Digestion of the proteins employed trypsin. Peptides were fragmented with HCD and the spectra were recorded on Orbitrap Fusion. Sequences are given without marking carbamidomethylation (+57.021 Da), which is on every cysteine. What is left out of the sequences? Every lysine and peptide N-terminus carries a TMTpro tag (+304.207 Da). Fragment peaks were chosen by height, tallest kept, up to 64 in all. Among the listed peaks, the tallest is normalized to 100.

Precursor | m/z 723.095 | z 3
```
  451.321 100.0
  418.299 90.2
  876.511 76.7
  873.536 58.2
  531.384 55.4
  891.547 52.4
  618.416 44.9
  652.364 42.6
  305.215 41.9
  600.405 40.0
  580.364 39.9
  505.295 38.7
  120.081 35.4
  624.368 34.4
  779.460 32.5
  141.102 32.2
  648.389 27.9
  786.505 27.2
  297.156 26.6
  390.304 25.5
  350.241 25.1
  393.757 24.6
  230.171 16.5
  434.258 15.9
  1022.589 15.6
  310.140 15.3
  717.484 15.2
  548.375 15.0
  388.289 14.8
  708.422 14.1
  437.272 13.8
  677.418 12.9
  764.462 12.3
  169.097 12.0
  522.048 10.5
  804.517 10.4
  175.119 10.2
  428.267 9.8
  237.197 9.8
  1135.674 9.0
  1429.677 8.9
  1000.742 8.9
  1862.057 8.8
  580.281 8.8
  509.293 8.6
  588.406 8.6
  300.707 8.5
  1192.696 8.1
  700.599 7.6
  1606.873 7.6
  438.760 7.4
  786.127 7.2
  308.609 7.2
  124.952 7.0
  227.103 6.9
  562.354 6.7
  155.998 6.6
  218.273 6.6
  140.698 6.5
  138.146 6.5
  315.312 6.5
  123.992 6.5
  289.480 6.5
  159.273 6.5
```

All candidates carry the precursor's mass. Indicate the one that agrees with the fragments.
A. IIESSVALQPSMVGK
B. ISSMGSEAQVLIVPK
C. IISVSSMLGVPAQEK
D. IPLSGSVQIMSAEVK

Answer: C
In terms of matched b and y ions, the counts are 3 for A, 3 for B, 15 for C and 2 for D.

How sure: almost certain, 99%
What each peak is:
y1 451.321
y2 580.364
y3 708.422
y4 779.460
y5 876.511
y5++ 438.760
b1 418.299
b2 531.384
b3 618.416
b4 717.484
b5 804.517
b6 891.547
b7 1022.589
b8 1135.674
b9 1192.696
y2-H2O 562.354
b3-H2O 600.405
b5-H2O 786.505
b6-H2O 873.536
a1 390.304
int(PA-CO) 141.102
int(PA) 169.097
int(PAQ) 297.156
whole tag 305.215